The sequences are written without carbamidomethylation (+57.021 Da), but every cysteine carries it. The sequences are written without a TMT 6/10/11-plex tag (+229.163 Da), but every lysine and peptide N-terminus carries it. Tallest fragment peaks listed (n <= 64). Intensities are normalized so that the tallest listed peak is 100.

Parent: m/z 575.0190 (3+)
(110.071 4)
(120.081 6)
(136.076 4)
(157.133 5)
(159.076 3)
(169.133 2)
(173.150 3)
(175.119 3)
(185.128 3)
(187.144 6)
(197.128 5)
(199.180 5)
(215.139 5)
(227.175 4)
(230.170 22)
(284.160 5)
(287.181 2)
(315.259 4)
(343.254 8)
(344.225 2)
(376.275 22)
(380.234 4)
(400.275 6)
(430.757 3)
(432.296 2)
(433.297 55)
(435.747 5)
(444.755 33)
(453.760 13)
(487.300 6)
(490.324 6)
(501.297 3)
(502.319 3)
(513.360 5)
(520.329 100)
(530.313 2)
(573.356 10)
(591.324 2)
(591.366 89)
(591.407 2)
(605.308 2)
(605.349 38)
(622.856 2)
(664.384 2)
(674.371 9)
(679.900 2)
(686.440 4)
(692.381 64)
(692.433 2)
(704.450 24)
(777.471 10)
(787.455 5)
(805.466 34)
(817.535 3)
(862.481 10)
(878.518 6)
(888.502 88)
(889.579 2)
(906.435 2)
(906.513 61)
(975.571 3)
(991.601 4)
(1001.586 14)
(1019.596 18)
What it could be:
- LFDSLTLLASGK (prob. 99%)
Error: +1.1 ppm
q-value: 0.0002
Labelled peaks:
ion	m/z
y1 +K	376.275
y2 +G	433.297
y3 +S	520.329
y4 +A	591.366
y5 +L	704.450
y6 +L	817.535
b1 +L	343.254
b2 +F	490.324
b3 +D	605.349
b4 +S	692.381
b5 +L	805.466
b6 +T	906.513
b7 +L	1019.596
y3-H2O	502.319
y4-H2O	573.356
y4-H2O++	287.181
y5-H2O	686.440
b4-H2O	674.371
b5-H2O	787.455
b6-H2O	888.502
b7-H2O	1001.586
a1	315.259
a4	664.384
a5	777.471
a6	878.518
a7	991.601
int(LA-CO)	157.133
int(AS)	159.076
int(LA)	185.128
int(LT-CO)	187.144
int(LT-H2O)	197.128
int(LL-CO)	199.180
int(LT)	215.139
int(LL)	227.175
imm. F	120.081
intact tag	230.170

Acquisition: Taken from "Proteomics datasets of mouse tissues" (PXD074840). This one is from Mus musculus. Sample conditions: strain: C57BL/6N; sex: male and female mixed in TMT set. Cleaved with trypsin. Tandem mass spectra were obtained on Orbitrap Exploris 240 by means of HCD fragmentation.